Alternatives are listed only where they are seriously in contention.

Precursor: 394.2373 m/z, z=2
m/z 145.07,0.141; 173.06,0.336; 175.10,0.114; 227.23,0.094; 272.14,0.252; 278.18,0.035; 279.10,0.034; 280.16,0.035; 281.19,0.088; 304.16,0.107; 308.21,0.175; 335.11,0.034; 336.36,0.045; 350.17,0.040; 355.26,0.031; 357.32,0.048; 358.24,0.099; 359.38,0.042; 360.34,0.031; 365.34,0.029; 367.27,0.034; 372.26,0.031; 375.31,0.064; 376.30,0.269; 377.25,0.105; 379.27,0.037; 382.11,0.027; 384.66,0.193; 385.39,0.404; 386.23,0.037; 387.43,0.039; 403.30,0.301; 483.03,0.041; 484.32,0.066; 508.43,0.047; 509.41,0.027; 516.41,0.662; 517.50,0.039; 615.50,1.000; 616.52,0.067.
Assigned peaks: y1 +R = 175.10, y2 +E = 304.16, y3 +V = 403.30, y4 +L = 516.41, y5 +V = 615.50, y5(2+) = 308.21, b2 +TA = 173.06, b3 +V = 272.14, b5 +LV = 484.32, b4-H2O = 367.27, a2 = 145.07, p-H2O(2+) = 385.39, y4 M+1 = 517.50, y5 M+1 = 616.52
Proposed peptide: TAVLVER
Posterior probability: 99%
Elemental formula: C34H62N10O11; Calculated mass: 786.4600 Da; Intensity explained: 70%; Bonds covered: 5 of 6; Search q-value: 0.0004; Measured neutral mass: 786.460 Da

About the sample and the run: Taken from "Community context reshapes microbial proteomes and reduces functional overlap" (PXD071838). Proteins were cut into peptides with trypsin. Peptide fragmentation: CID. The fragment scans are low resolution (about ±0.5 m/z).